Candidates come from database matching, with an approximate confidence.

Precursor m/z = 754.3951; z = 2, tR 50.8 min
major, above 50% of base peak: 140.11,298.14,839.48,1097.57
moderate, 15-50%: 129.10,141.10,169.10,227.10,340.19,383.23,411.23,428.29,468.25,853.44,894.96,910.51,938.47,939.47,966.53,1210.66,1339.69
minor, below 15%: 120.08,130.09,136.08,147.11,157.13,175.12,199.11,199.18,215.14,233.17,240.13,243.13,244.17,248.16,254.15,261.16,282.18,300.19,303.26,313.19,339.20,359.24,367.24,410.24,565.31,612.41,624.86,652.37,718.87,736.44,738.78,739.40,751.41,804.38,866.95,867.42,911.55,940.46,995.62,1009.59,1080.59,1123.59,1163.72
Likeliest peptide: APEIMLNSK[+56.0262]GYTK
Match confidence: high
Other possibilities: none
Modifications: propionylation on K9; Formula: C67H110N16O21S; Precursor mass error: +0.3 ppm; Share of listed intensity explained: 41%; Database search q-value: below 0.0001; Neutral mass: 1506.776 Da; Order taken from the database: none
Explained peaks: 129.10 [y1-H2O] | 130.09 [y1-NH3] | 136.08 [imm. Y] | 141.10 [a2] | 147.11 [y1] | 169.10 [b2] | 248.16 [y2] | 298.14 [b3] | 340.19 [internal PEI] | 383.23 [a4] | 411.23 [b4] | 468.25 [y4] | 652.37 [y5] | 718.87 [y12^2+] | 739.40 [y6] | 853.44 [y7] | 966.53 [y8] | 1097.57 [b10] | 1210.66 [y10] | 1339.69 [y11]

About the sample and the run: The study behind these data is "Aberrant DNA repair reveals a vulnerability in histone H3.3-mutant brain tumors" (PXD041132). Taxon: Homo sapiens. Conditions of this sample: strain: U2OS; material: cells (histone gel bands from total extract). The digest was prepared with trypsin. Which instrument and fragmentation? Q Exactive HF and HCD.